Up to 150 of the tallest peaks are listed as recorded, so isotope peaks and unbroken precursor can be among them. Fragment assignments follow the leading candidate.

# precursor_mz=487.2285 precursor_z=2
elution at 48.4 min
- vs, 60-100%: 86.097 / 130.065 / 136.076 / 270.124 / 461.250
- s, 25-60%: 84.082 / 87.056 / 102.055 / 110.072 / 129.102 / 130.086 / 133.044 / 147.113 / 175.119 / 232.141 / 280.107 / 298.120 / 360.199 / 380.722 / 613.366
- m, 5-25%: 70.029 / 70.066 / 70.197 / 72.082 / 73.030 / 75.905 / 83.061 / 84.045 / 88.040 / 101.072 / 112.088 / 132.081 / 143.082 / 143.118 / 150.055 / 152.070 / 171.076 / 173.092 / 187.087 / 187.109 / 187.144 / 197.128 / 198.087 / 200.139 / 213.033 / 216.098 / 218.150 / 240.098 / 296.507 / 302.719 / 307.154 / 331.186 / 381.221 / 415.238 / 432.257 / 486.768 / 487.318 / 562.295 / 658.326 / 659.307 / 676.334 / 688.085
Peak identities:
175.119	y1 +R
232.141	y2 +G
360.199	y3 +Q
461.250	y4 +T
562.295	y5 +T
676.334	y6 +N
298.120	b2 +[-17.0265]-QW
658.326	y6-H2O
659.307	y6-NH3
280.107	b2-H2O
84.045	a1
270.124	a2
87.056	imm(N)
101.072	imm(Q)
112.088	imm(R-NH3)
Top hit: [-17.0265]-QWNTTQGR
ID confidence: almost certain
Elemental formula: C41H60N14O14
Calculated monoisotopic mass: 972.4413 Da
Precursor mass error: +1.1 ppm
Backbone bonds with an ion: 6 of 7
Protein: Large ribosomal subunit protein uL22 (rpl-17, Q9BL19)
Location: 77-84
Organism: Caenorhabditis elegans

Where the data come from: The study's record names Caenorhabditis elegans and Homo sapiens. Digested with trypsin. The measurements used Q Exactive HF as the mass spectrometer and HCD for fragmentation.